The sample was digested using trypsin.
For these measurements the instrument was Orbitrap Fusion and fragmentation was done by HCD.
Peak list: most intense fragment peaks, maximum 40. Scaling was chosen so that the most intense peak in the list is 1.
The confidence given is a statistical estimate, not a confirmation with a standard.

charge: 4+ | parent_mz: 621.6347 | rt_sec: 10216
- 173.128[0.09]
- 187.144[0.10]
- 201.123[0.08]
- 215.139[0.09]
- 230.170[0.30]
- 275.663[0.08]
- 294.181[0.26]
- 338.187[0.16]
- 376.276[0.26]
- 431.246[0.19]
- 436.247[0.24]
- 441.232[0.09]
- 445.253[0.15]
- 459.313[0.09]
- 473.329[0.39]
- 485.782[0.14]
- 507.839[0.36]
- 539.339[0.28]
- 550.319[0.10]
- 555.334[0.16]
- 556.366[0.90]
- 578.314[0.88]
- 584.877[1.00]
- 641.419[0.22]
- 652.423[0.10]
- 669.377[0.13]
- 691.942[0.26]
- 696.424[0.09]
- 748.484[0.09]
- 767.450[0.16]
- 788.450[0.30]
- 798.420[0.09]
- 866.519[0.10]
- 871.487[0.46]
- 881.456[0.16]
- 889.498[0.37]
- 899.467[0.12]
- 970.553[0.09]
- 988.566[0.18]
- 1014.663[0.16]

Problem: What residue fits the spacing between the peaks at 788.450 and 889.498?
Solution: It works out to 101.048, which fits threonine (T) (residue mass 101.048).

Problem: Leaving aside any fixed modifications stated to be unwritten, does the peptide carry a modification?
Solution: Yes. To report: a TMT 6/10/11-plex tag on the N-terminus, a TMT 6/10/11-plex tag on K15 and a TMT 6/10/11-plex tag on K17.

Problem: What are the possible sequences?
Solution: [TMT6plex]-NSFPITVITLGPPSK[TMT6plex]PK[TMT6plex]
Probability: 0.99

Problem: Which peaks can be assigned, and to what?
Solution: 173.128 = internal-TV-28 | 187.144 = internal-IT-28 | 201.123 = internal-TV | 215.139 = internal-IT | 230.170 = tag ion | 376.276 = y1 | 431.246 = b2 | 459.313 = y4^2+ | 473.329 = y2 | 507.839 = y5^2+ | 550.319 = a3 | 556.366 = y6^2+ | 578.314 = b3 | 584.877 = y7^2+ | 641.419 = y8^2+ | 691.942 = y9^2+ | 748.484 = y10^2+ | 788.450 = b5 | 871.487 = b6-18 | 889.498 = b6 | 970.553 = b7-18 | 988.566 = b7 | 1014.663 = y5
Probable second peptide in the scan: [TMT6plex]-DPLNETVVDLYK[TMT6plex]/3 at m/z 622.02, with 539.339 = y2 | 555.334 = b3 | 652.423 = y3 | 669.377 = b4 | 767.450 = y4 | 798.420 = b5 | 866.519 = y5 | 899.467 = b6